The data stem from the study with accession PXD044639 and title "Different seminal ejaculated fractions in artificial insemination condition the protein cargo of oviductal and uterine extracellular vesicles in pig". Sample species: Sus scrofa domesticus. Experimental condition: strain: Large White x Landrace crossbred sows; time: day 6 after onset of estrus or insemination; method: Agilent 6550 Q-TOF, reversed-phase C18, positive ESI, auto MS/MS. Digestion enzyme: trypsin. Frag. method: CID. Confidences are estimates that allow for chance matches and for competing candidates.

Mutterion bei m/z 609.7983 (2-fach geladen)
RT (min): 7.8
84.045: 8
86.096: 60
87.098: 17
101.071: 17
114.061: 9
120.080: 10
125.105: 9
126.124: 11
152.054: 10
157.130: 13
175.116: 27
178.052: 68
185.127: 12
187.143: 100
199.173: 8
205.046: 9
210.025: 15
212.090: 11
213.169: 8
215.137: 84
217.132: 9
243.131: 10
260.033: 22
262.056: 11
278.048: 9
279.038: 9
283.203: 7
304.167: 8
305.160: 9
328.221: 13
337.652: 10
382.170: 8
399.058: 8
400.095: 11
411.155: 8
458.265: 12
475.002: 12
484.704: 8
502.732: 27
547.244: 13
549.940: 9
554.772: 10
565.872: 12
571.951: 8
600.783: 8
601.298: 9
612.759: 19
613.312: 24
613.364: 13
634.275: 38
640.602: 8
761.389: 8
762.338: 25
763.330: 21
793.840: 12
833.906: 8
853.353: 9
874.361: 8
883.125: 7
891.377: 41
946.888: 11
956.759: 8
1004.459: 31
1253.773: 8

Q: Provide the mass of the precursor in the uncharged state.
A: From (m/z − 1.00728) × 2 we get 1217.582 Da.

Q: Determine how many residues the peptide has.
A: It has 10 residues.

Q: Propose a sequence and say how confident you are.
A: TLIEQSNEER 0.99

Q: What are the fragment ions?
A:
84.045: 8 E-H2O immonium
86.096: 60 L/I immonium
87.098: 17 unknown
101.071: 17 Q immonium
114.061: 9 unknown
120.080: 10 unknown
125.105: 9 unknown
126.124: 11 unknown
152.054: 10 unknown
157.130: 13 unknown
175.116: 27 y1
178.052: 68 unknown
185.127: 12 unknown
187.143: 100 a2
199.173: 8 unknown
205.046: 9 unknown
210.025: 15 unknown
212.090: 11 unknown
213.169: 8 unknown
215.137: 84 b2
217.132: 9 unknown
243.131: 10 internal-IE
260.033: 22 unknown
262.056: 11 unknown
278.048: 9 unknown
279.038: 9 unknown
283.203: 7 unknown
304.167: 8 unknown
305.160: 9 unknown
328.221: 13 b3
337.652: 10 unknown
382.170: 8 unknown
399.058: 8 unknown
400.095: 11 unknown
411.155: 8 unknown
458.265: 12 unknown
475.002: 12 unknown
484.704: 8 unknown
502.732: 27 y8²⁺
547.244: 13 y4
549.940: 9 unknown
554.772: 10 unknown
565.872: 12 unknown
571.951: 8 unknown
600.783: 8 unknown
601.298: 9 unknown
612.759: 19 unknown
613.312: 24 unknown
613.364: 13 unknown
634.275: 38 y5
640.602: 8 unknown
761.389: 8 unknown
762.338: 25 y6
763.330: 21 unknown
793.840: 12 unknown
833.906: 8 unknown
853.353: 9 unknown
874.361: 8 unknown
883.125: 7 unknown
891.377: 41 y7
946.888: 11 unknown
956.759: 8 unknown
1004.459: 31 y8
1253.773: 8 unknown

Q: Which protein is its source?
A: Clusterin (CLU, Q29549), residues 58 to 67; it is shared, with other genes numbering 8.

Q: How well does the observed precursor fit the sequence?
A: Theoretical m/z 609.8017; mass error -5.5 ppm.